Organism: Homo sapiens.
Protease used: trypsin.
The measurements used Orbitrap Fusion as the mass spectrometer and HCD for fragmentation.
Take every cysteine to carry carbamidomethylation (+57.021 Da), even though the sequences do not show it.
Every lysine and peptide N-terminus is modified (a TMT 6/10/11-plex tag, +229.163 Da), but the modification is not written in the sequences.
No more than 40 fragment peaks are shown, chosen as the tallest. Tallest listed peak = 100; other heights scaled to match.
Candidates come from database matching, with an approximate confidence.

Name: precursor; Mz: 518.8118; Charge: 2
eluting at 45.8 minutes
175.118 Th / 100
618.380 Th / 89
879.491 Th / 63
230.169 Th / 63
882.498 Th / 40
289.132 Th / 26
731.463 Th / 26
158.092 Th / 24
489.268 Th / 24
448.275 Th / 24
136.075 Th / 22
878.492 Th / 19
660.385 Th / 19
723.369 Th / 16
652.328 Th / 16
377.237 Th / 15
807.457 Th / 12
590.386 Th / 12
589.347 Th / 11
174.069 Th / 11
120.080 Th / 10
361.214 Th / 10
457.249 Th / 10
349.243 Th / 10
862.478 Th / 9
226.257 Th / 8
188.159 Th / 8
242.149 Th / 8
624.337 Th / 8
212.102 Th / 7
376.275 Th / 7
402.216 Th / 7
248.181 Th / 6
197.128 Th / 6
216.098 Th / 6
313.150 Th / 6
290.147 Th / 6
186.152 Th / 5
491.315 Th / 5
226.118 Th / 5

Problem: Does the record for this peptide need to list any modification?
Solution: No, nothing to report.

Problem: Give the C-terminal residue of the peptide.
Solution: That is arginine (R).

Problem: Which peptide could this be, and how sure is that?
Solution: FAAVIMR
Probability correct: 0.95
Not ruled out: nothing close

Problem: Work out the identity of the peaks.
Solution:
  175.118 y1
  589.347 y5
  660.385 y6
  377.237 b1
  448.275 b2
  618.380 b4
  731.463 b5
  158.092 y1-NH3
  289.132 y2-NH3
  402.216 y3-NH3
  349.243 a1
  491.315 a3
  590.386 a4
  242.149 int(AAV)
  120.080 imm. F
  230.169 cleaved tag

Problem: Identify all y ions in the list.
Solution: y1, y5 and y6.

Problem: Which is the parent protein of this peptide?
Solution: TATA-box-binding protein (TBP, P20226), residues 197 to 203 (shared; other genes: 1).

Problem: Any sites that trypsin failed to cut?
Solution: No missed sites.

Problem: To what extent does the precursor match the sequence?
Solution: Error -1.1 ppm vs. calculated m/z 518.8124.